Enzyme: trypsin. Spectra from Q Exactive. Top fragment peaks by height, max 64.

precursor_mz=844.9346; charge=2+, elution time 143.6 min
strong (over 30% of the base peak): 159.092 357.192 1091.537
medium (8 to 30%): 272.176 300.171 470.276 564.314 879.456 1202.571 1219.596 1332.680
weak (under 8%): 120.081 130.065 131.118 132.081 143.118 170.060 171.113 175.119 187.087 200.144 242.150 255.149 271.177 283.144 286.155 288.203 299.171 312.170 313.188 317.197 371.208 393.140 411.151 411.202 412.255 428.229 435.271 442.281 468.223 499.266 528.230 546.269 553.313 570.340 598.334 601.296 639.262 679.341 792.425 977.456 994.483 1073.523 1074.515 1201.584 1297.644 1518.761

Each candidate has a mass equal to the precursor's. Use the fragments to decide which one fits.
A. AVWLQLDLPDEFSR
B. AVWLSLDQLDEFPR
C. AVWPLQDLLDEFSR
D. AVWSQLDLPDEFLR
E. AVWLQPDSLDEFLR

The answer is E. How many b and y ions match? 10 for A, 8 for B, 7 for C, 9 for D and 17 for E.

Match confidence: near certain
Ions assigned: 175.119 is y1, 288.203 is y2, 435.271 is y3, 564.314 is y4, 679.341 is y5, 792.425 is y6, 879.456 is y7, 994.483 is y8, 1091.537 is y9, 546.269 is y9++, 1219.596 is y10, 1332.680 is y11, 1518.761 is y12, 171.113 is b2, 357.192 is b3, 470.276 is b4, 598.334 is b5, 271.177 is y2-NH3, 977.456 is y8-NH3, 1073.523 is y9-H2O, 1074.515 is y9-NH3, 1201.584 is y10-H2O, 1202.571 is y10-NH3, 601.296 is y10-H2O++, 143.118 is a2, 442.281 is a4, 570.340 is a5, 242.150 is LQ internal, 272.176 is WL-CO internal, 286.155 is VW internal, 300.171 is WL internal, 428.229 is WLQ internal, 528.230 is PDSLD internal, 120.081 is imm(F), 159.092 is imm(W)